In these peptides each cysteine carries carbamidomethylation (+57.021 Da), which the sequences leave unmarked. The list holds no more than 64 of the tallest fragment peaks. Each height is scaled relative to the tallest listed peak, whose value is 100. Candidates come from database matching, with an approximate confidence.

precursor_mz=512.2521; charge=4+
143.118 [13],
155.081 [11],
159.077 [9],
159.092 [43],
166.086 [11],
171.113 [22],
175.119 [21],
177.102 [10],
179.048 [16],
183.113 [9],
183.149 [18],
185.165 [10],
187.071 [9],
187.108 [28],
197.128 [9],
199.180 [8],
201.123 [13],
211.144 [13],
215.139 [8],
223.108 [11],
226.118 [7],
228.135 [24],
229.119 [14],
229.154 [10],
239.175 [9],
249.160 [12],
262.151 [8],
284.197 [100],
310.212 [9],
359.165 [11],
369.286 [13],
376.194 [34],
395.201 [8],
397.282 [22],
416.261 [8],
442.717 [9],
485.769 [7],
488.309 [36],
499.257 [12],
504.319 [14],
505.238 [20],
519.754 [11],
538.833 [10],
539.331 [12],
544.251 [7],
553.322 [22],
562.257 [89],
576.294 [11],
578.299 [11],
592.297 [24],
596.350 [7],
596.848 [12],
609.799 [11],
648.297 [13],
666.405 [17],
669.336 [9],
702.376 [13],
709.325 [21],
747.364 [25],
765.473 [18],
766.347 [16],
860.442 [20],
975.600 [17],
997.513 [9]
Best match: LDKNEHFLWPGFGENSR
How sure: 99%
Lower-ranked matches: none found
Modified residues: none
Elemental formula: C93H132N26O27
Matched intensity: 34%
Cleavages seen: 11 of 16
Source protein: phosphoenolpyruvate carboxykinase (GTP) (NEMVEDRAFT_v1g166166, A7S416)
Residues: 511-527
Taxon: Nematostella vectensis
Neutral mass: 2044.979 Da
Identified fragments: [(175.12, "y1"), (262.15, "y2"), (376.19, "y3"), (505.24, "y4"), (562.26, "y5"), (709.33, "y6"), (766.35, "y7"), (229.12, "b2"), (442.72, "b7²⁺"), (997.51, "b8"), (499.26, "b8²⁺"), (592.30, "b9²⁺"), (395.20, "b9³⁺"), (669.34, "b11²⁺"), (359.17, "y3-NH3"), (544.25, "y5-H2O"), (201.12, "a2"), (159.09, "immonium W")]
Probably mixed in: AGVIDTPLVIHQLR, charge 3, m/z 511.31; its peaks: b3 228.14, y3 416.26, y4 553.32, y5 666.41, y6 765.47

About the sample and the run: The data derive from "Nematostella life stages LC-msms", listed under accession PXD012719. The sample under study is from Nematostella vectensis. Protein cleavage by trypsin. Note that the data were acquired on Q Exactive with HCD fragmentation.